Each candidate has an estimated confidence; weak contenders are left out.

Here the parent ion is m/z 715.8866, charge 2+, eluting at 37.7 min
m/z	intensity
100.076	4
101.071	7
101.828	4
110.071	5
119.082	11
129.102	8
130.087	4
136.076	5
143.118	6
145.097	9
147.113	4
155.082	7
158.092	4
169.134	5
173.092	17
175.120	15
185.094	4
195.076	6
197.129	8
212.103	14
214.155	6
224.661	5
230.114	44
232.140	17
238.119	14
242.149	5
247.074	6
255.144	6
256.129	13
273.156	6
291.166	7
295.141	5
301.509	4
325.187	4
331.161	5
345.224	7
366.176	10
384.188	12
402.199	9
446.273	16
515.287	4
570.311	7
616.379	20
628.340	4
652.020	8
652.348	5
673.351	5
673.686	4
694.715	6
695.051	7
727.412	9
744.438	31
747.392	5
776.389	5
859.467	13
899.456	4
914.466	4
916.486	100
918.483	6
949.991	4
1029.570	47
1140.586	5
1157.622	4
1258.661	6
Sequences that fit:
#1 ATTQIGDQGLTLGR - near certain, 99%
PTMs: none | Theoretical neutral mass: 1429.7525 Da | Intensity explained: 67% | Backbone bonds with an ion: 11 of 13 | Taxon: Streptomyces peucetius | Observed mass: 1429.759 Da | Peptide ends: one end was not made by the enzyme | Residues the ladder does not order: A1-T2, G9-L10
Fragment assignments: Q immonium (101.071), a2 (145.097), b2-H2O (155.082), y1-NH3 (158.092), b2 (173.092), y1 (175.120), int TQ-H2O (212.103), int QI-CO (214.155), int TQ (230.114), y2 (232.140), int QI (242.149), b3-H2O (256.129), int TTQ (331.161), y3 (345.224), b4-H2O (384.188), b4 (402.199), y4 (446.273), b5 (515.287), y11-H2O++ (570.311), y6 (616.379), y7-NH3 (727.412), y7 (744.438), y8 (859.467), y9-NH3 (899.456), y9 (916.486), y10 (1029.570), y11 (1157.622)

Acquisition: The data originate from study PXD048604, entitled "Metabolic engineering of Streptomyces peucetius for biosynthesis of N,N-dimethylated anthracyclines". Derived from Streptomyces peucetius subsp. caesius. Digestion protease: trypsin. The fragmentation method was HCD, and the measurements were made on Q Exactive HF.